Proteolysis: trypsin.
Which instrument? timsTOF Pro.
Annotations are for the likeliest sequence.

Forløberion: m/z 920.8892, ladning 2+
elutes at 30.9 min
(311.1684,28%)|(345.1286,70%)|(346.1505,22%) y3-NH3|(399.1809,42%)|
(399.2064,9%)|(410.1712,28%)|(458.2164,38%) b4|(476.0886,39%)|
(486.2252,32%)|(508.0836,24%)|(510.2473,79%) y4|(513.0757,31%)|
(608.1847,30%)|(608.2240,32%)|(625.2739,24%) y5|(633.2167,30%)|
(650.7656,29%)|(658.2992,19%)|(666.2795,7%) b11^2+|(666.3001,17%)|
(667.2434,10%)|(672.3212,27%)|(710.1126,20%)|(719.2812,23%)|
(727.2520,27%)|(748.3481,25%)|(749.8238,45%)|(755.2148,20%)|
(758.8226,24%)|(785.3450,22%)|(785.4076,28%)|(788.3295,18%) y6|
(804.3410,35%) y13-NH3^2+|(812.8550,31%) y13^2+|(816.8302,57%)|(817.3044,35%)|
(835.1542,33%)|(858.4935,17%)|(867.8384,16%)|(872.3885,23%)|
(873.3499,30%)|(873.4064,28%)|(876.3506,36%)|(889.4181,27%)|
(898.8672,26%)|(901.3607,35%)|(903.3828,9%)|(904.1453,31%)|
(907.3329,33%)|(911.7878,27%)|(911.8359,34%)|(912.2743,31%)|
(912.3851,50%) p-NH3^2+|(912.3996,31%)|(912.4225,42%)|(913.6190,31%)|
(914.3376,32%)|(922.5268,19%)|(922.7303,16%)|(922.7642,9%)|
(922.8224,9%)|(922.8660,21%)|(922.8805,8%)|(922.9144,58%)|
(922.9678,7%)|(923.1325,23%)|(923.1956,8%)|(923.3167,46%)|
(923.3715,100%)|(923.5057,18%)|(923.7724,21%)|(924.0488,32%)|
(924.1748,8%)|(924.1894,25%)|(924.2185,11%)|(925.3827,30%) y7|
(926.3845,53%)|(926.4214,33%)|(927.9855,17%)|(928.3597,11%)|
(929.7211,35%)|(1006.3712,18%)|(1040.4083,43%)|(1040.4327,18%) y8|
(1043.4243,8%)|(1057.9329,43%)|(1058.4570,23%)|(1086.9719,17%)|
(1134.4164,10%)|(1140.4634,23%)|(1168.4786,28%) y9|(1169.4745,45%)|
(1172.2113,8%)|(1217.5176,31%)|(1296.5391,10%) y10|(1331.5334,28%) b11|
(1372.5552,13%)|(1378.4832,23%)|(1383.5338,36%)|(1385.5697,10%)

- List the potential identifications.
  SEQLSQQDHYDFGMR (near certain, 99%)

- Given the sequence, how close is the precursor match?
  Error in ppm: -11.3 (calculated m/z 920.8996).

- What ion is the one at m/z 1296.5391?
  The peak at m/z 1296.5391 is the ion y10, which here means the last 10 residues (QQDHYDFGMR), charge 1+.